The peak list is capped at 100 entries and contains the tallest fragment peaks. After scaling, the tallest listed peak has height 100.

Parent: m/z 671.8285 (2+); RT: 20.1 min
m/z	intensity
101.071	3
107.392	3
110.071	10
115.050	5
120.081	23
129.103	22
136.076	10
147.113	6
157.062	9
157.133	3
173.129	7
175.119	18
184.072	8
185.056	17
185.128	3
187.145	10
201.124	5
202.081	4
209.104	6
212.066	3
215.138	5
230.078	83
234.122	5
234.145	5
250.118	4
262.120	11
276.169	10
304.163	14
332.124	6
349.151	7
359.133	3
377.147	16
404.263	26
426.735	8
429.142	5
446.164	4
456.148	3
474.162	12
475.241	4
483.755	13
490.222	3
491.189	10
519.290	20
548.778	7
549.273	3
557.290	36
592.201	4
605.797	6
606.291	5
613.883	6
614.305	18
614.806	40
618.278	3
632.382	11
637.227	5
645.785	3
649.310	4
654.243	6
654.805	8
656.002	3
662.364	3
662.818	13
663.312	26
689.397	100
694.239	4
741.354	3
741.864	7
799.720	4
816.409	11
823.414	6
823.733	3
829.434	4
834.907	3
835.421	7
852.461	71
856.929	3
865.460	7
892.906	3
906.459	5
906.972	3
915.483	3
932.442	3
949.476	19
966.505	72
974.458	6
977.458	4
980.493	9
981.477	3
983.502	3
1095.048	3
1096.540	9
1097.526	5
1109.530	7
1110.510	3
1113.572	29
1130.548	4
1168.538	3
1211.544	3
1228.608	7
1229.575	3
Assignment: NN(+0.98)FNYGLDKTR (80%) / N(+0.98)NFNYGLDKTR (20%)
From protein: Quinone-modifying oxidoreductase subunit QmoA (SAMN02745219_03059, A0A1M6L541) | Protein positions: 121-131 | Observed mass: 1341.642 Da
Fragment assignments (top candidate): 120.081 -> immonium F, 136.076 -> immonium Y, 175.119 -> y1, 202.081 -> a2, 212.066 -> b2-H2O, 230.078 -> b2, 262.120 -> FN internal, 276.169 -> y2, 349.151 -> a3, 359.133 -> b3-H2O, 377.147 -> b3, 404.263 -> y3, 426.735 -> y7²⁺, 474.162 -> b4-NH3, 475.241 -> y8-NH3²⁺, 483.755 -> y8²⁺, 491.189 -> b4, 519.290 -> y4, 548.778 -> y9-NH3²⁺, 557.290 -> y9²⁺, 605.797 -> y10-H2O²⁺, 606.291 -> y10-NH3²⁺, 614.806 -> y10²⁺, 637.227 -> b5-NH3, 662.818 -> p-H2O²⁺, 663.312 -> p-NH3²⁺, 689.397 -> y6, 852.461 -> y7, 949.476 -> y8-NH3, 966.505 -> y8, 1096.540 -> y9-NH3, 1113.572 -> y9, 1168.538 -> b10, 1228.608 -> y10

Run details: The specimen is from Desulfofundulus sp. TPOSR. Sample details: strain: TPOSR (DSM 110707); genome: GCF_011393055.1; material: cells; treatment: lactate (20 mM) as electron donor; time: mid-exponential phase. The peptides come from proteins digested with trypsin. Instrument = Orbitrap Exploris 480; fragmentation = HCD.